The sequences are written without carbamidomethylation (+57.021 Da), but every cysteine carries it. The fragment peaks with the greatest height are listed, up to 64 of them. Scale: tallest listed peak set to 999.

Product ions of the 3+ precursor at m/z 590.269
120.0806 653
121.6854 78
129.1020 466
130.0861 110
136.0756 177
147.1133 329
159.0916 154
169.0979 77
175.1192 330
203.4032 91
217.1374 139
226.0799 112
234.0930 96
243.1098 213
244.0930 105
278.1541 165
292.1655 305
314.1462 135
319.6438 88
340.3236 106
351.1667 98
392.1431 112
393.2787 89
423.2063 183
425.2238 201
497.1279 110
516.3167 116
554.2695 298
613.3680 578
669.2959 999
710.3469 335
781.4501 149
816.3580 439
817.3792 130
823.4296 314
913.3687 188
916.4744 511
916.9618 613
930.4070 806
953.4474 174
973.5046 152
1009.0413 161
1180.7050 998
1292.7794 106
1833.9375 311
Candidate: YKMISSENFDEFMK
Confidence: 99%
Next best: nothing close
PTMs: none
Calculated mass: 1767.7848 Da
Explained intensity: 50%
Bonds covered: 10 of 13
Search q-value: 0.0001
From protein: Fatty acid-binding protein, muscle (LOC113493519, A0A7E5VGA5)
Protein positions: 8-21
Neutral mass: 1767.785 Da
Residues the ladder does not order: Y1-K2, I4-S6
Fragment assignments:
ion	m/z
y1	147.1133
y2	278.1541
y3	425.2238
y4	554.2695
y5	669.2959
y6	816.3580
y7	930.4070
b2	292.1655
b3	423.2063
b6	710.3469
b8	953.4474
y1-H2O	129.1020
y1-NH3	130.0861
y7-NH3	913.3687
EN internal	244.0930
FDE internal	392.1431
immonium F	120.0806
immonium Y	136.0756

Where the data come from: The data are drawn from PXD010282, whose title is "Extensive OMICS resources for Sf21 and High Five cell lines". Organisms in this study: Spodoptera frugiperda and Trichoplusia ni. The protein sample was treated with trypsin for digestion. Peaks come from MaxQuant's processed lists, in which most multiply charged fragments are given as 1+.